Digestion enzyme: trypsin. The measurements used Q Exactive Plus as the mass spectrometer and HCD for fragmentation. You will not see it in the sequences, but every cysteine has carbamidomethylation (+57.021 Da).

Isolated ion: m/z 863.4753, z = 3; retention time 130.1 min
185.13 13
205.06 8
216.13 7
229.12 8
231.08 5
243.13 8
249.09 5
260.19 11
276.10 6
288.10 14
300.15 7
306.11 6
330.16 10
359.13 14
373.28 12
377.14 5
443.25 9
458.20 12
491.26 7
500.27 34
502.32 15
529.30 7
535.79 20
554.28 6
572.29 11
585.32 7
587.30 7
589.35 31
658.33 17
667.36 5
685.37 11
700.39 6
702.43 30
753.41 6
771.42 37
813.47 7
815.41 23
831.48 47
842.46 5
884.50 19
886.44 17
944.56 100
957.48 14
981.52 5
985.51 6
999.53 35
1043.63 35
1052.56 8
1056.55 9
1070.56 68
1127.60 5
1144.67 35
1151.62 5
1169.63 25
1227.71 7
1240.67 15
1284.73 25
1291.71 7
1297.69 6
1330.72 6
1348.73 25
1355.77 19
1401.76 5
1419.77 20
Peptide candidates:
1. ALSKEEILDAVAGM(ox)TVLELSELIK - almost certain, 99%
Modifications: oxidation on M14; Molecular formula: C114H198N26O39S; Theoretical neutral mass: 2587.4030 Da; Precursor error: +0.4 ppm; Share of listed intensity explained: 85%; Backbone bonds with an ion: 19 of 23; Order not shown by the fragments: A1-L2, S3-E5, I23-K24
Interpreted peaks:
b2: 185.13
internal-GM(ox): 205.06
internal-SK: 216.13
internal-LD: 229.12
internal-M(ox)T-H2O: 231.08
internal-EI: 243.13
internal-M(ox)T: 249.09
y2: 260.19
internal-AGM(ox): 276.10
internal-GM(ox)T-H2O: 288.10
internal-LDA: 300.15
internal-GM(ox)T: 306.11
internal-ELS: 330.16
y3: 373.28
internal-AGM(ox)T: 377.14
internal-TVLE: 443.25
b9-H2O++: 491.26
b9++: 500.27
y4: 502.32
b5: 529.30
b10++: 535.79
b11++: 585.32
y5: 589.35
b6: 658.33
y6: 702.43
b7-H2O: 753.41
b7: 771.42
y7-H2O: 813.47
y7: 831.48
b8: 884.50
y8: 944.56
b9-H2O: 981.52
b9: 999.53
y9: 1043.63
b10-H2O: 1052.56
b10: 1070.56
y10: 1144.67
b11-H2O: 1151.62
b11: 1169.63
y11-CH4SO: 1227.71
b12: 1240.67
y12-CH4SO: 1284.73
y11: 1291.71
b13: 1297.69
y12-H2O: 1330.72
y12: 1348.73
y13-CH4SO: 1355.77
y13-H2O: 1401.76
y13: 1419.77